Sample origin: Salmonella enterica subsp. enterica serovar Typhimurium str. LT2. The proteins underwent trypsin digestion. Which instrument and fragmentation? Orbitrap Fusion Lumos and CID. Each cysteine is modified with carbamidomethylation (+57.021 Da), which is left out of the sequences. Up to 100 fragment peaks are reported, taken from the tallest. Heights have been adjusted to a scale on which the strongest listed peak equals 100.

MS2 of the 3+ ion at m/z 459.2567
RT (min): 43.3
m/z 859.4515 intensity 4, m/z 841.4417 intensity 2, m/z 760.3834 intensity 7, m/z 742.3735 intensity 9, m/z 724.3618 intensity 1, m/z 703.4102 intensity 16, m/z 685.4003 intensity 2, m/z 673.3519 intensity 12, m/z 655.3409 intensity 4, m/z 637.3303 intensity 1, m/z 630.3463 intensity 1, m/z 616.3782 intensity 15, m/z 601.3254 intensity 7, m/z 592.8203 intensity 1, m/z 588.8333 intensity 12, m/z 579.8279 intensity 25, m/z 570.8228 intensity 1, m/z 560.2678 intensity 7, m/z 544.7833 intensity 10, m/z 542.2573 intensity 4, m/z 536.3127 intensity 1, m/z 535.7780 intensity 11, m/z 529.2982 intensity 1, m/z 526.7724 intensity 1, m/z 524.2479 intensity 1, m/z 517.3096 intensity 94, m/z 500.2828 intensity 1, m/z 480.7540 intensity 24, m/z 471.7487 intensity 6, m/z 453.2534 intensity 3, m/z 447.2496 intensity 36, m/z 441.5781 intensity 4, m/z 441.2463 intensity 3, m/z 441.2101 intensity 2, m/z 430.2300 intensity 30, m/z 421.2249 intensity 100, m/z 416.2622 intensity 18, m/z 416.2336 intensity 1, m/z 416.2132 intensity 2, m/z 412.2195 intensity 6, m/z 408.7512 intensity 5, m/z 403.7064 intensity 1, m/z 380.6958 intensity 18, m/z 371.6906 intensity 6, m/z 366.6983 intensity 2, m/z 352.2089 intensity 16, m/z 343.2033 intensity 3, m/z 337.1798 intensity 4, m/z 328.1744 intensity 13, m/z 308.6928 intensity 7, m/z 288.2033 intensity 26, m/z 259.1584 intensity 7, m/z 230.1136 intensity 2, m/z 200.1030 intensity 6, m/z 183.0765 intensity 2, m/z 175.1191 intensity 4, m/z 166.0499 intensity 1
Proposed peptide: AQSTATLSVTQLR (99%)
Modifications: none
Calculated mass: 1374.7467 Da
Error: +1.1 ppm
Residues the ladder does not order: A1-Q2, S3-T6
Peak labels: y1 at 175.1191 | b2-17 at 183.0765 | b2 at 200.1030 | int(TQ) at 230.1136 | y4(2+) at 259.1584 | y2 at 288.2033 | y5(2+) at 308.6928 | y6-18(2+) at 343.2033 | y6(2+) at 352.2089 | y7(2+) at 408.7512 | int(SVTQ) at 416.2132 | y3 at 416.2622 | b5-18 at 441.2101 | parent-18(3+) at 453.2534 | y4-17 at 500.2828 | y4 at 517.3096 | y10-18(2+) at 536.3127 | b6-18 at 542.2573 | b6 at 560.2678 | y11-18(2+) at 579.8279 | y11(2+) at 588.8333 | y5 at 616.3782 | b7-18 at 655.3409 | b7 at 673.3519 | y6-18 at 685.4003 | y6 at 703.4102 | b8-18 at 742.3735 | b8 at 760.3834 | b9-18 at 841.4417 | b9 at 859.4515